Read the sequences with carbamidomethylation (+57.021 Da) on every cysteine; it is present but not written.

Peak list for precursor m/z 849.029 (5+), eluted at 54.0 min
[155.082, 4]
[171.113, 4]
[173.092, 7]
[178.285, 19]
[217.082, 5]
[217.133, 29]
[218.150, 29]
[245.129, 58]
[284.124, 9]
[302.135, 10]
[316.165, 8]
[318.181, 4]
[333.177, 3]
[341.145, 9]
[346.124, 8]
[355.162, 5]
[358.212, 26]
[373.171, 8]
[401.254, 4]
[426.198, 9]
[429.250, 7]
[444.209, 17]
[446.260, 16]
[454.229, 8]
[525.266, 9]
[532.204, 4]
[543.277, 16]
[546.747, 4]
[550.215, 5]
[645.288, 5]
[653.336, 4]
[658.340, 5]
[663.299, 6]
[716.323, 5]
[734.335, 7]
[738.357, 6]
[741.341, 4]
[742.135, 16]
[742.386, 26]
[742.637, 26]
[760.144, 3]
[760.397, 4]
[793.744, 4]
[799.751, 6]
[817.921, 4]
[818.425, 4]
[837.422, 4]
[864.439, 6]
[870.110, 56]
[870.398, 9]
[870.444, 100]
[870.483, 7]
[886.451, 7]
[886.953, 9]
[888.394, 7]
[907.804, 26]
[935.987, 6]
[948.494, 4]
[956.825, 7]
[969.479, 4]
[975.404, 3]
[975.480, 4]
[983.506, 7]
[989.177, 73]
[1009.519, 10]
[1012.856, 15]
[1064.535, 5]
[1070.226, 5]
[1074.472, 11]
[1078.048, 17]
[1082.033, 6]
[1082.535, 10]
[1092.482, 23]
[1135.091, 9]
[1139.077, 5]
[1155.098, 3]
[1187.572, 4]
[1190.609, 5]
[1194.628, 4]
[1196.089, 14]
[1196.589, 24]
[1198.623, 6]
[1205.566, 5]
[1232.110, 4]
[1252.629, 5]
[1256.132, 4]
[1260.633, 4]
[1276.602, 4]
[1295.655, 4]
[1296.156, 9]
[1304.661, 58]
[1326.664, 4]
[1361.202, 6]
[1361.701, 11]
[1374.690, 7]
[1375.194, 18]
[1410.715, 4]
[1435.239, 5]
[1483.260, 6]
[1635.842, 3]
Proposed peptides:
* ATEAAVSEEFGLAPFLPDQIHFVHSQELLSRYPDLDAK, 0.99
Theoretical neutral mass: 4240.1117 Da; Share of listed intensity explained: 70%; Bonds covered: 24 of 37; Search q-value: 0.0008; Protein's organism: Escherichia coli
Fragment annotation: 155.082 b2-H2O+ | 171.113 AV internal | 173.092 b2+ | 217.082 SE internal | 217.133 PF-CO internal | 218.150 y2+ | 245.129 PF internal | 284.124 b3-H2O+ | 302.135 b3+ | 316.165 APF internal | 318.181 FGL internal | 333.177 y3+ | 341.145 PDQ internal | 346.124 SEE internal | 355.162 b4-H2O+ | 358.212 PFL internal | 373.171 b4+ | 426.198 b5-H2O+ | 429.250 LAPF internal | 444.209 b5+ | 446.260 y4+ | 454.229 LPDQ internal | 525.266 b6-H2O+ | 543.277 b6+ | 658.340 y6+ | 738.357 PDQIHF internal | 741.341 b8-H2O+ | 817.921 y14++ | 818.425 y14++ isotope | 870.110 y22+++ | 870.444 y22+++ isotope | 886.451 y15++ | 886.953 y15++ isotope | 888.394 b9+ | 907.804 y23+++ | 935.987 y16++ | 956.825 y24+++ | 989.177 y25+++ | 1009.519 y17++ | 1012.856 y26+++ | 1064.535 y9+ | 1074.472 b11-H2O+ | 1078.048 y18++ | 1092.482 b11+ | 1198.623 y20++ | 1205.566 b12+ | 1256.132 y21++ | 1276.602 b13+ | 1296.156 y22-NH3++ | 1304.661 y22++ | 1361.202 y23++ | 1361.701 y23++ isotope | 1483.260 y25++

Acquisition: This sample is of Escherichia coli origin. Recorded for this sample: run type: fraction series; strain: K12; material: affinity pull-down eluate from cell lysate; genotype: SPA-tagged nusG; treatment: anti-FLAG pull-down, bait NusG; extract: sulfo-SDA crosslinked tryptic peptides, peptide size exclusion fraction; fraction: SEC fraction 05. The peptides result from digestion with trypsin. The instrument used was Orbitrap Fusion Lumos.